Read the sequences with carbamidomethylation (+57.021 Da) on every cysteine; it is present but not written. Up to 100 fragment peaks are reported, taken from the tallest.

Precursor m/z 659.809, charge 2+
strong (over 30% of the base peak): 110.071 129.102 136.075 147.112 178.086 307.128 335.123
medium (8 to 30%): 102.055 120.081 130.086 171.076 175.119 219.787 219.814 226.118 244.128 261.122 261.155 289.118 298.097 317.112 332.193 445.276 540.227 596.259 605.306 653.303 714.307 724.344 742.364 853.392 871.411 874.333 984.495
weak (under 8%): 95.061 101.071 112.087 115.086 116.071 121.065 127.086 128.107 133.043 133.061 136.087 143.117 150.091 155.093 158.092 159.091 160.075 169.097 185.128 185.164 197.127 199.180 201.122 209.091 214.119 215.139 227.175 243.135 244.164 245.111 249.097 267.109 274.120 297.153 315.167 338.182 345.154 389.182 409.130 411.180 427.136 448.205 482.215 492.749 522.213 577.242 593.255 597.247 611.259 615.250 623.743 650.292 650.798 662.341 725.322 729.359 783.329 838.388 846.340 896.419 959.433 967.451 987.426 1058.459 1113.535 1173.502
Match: (ac)-YEIEHCLANK
Certainty: 0.85
Modified residues: acetylation on the N-terminus | Intensity explained: 64% | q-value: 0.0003 | Taxon: Bos taurus
Matched peaks:
mz,ion
178.086,a1
129.102,y1-H2O
335.123,b2
110.071,Imm-H
307.128,a2
136.075,Imm-Y
147.112,y1
742.364,y6
984.495,y8
130.086,y1-NH3
871.411,y7
261.155,y2
605.306,y5
874.333,b6
317.112,b2-H2O
298.097,internal-HC
102.055,Imm-E
332.193,y3
714.307,b5
853.392,y7-H2O
445.276,y4
244.128,y2-NH3
650.798,prec-H2O(2+)
215.139,internal-EI-CO
427.136,internal-EHC
267.109,internal-EH
448.205,b3
411.180,internal-HCL
1113.535,y9
482.215,internal-HCLA
274.120,internal-CL
987.426,b7
133.043,Imm-C(cam)
1058.459,b8
492.749,y8(2+)
409.130,internal-EHC-H2O
243.135,internal-EI
846.340,a6
185.128,internal-LA
315.167,y3-NH3
249.097,internal-EH-H2O
959.433,a7

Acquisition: organism=Plasmodium falciparum 3D7. Sample conditions: material: asexual blood-stage parasites (saponin-isolated); genotype: PfCullin-2-cDDHA knock-in (HA-tagged); treatment: bait PfCullin-2-HA; extract: anti-HA immunoprecipitate. Digested with trypsin. Data were collected with HCD fragmentation on Q Exactive HF.